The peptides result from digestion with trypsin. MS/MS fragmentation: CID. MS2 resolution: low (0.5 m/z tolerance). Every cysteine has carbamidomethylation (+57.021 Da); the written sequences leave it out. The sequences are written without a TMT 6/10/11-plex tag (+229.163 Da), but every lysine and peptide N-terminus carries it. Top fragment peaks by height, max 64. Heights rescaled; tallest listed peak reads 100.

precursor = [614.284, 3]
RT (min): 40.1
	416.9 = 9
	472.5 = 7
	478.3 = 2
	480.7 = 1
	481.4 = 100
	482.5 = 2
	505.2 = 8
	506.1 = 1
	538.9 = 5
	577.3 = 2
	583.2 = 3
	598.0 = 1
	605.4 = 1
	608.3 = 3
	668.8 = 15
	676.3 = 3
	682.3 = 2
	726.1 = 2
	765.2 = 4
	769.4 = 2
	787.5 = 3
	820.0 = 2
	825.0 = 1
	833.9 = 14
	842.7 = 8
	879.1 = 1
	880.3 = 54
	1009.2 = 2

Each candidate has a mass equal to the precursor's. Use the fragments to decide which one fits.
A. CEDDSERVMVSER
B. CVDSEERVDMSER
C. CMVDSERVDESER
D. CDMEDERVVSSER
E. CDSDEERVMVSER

CDMEDERVVSSER, option D. The b and y ion matches total 4 for A, 5 for B, 3 for C, 16 for D and 6 for E.

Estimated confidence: confident
Labelled peaks: y7^2 at 416.9, y8-18^2 at 472.5, y4 at 478.3, y8^2 at 481.4, b2 at 505.2, b2 M+1 at 506.1, y9^2 at 538.9, y5 at 577.3, b7^2 at 583.2, y11^2 at 668.8, y6 at 676.3, b4 at 765.2, b12^2 at 833.9, b5 at 880.3